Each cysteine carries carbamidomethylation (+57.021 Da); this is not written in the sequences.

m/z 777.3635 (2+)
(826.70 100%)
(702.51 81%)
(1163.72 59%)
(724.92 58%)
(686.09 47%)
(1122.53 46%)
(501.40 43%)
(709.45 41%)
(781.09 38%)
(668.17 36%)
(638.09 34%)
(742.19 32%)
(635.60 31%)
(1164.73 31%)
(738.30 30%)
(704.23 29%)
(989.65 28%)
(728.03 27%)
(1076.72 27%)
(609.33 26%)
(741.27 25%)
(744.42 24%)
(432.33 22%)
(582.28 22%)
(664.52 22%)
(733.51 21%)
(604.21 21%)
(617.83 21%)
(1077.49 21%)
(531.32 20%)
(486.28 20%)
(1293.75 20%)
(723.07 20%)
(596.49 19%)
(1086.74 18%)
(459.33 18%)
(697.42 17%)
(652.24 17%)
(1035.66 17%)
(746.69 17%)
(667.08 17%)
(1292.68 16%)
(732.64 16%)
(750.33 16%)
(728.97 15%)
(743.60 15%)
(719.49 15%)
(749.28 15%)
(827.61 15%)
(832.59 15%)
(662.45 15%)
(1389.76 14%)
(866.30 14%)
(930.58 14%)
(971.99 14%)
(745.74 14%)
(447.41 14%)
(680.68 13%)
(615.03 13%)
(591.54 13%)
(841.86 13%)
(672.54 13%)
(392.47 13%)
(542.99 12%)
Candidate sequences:
  FNESSYASHVS[+27.9949]AVK [very likely, 85%]
Chemical formula: C68H100N18O24; Calculated mass: 1552.7158 Da; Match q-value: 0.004; Species: Drosophila melanogaster; Measured neutral mass: 1552.712 Da
Annotation: 826.70 (y8), 1163.72 (y11), 1122.53 (b10), 1164.73 (y11 isotope), 989.65 (y9), 1076.72 (y10), 432.33 (y4), 531.32 (y5), 1292.68 (y12), 827.61 (y8 isotope), 1389.76 (b13-H2O or y13-NH3)

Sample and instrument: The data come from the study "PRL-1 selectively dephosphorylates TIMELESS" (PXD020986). organism=Drosophila melanogaster. Recorded for this sample: strain: S2; material: cells, immunoprecipitated gel band. The peptides come from proteins digested with trypsin. Mass spectrometer: LTQ Orbitrap Elite. Fragmentation method: CID. Fragments were measured at unit resolution, so match them within 0.5 m/z.